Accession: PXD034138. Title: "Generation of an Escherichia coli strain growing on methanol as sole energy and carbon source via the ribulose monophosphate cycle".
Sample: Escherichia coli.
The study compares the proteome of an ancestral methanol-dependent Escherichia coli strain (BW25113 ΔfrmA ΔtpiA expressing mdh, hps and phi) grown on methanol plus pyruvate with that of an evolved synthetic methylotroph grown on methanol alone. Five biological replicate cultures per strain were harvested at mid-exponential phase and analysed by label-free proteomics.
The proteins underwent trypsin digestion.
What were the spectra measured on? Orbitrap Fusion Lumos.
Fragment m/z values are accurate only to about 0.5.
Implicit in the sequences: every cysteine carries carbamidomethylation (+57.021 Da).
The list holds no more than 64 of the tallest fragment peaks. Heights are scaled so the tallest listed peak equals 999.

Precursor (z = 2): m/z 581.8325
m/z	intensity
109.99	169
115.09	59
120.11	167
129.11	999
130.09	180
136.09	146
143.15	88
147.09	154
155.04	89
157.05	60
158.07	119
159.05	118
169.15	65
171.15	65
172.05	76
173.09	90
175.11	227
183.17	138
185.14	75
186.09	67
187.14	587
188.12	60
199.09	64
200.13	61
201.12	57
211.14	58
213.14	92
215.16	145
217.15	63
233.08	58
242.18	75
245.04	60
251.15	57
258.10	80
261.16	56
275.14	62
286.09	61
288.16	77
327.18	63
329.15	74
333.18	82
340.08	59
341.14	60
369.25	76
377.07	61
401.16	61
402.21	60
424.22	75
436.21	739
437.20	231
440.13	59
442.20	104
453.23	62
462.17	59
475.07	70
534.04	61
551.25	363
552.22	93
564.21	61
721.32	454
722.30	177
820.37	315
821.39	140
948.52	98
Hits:
1. KELAYVINGR 90%
Molecular formula: C52H87N15O15
Monoisotopic mass: 1161.6506 Da
Explained intensity: 20%
Backbone bonds with an ion: 3 of 9
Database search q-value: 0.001
Residues whose order the peaks leave open: K1-E2, L3-A4, Y5-G9
Peak assignments: y1 (175.11) | y6 (721.32) | y8++ (453.23) | b2 (258.10) | b4 (442.20) | y1-H2O (157.05) | y1-NH3 (158.07) | y2-NH3 (215.16) | y3-NH3 (329.15) | b4-H2O (424.22) | Y immonium (136.09) | y6 M+1 (722.30)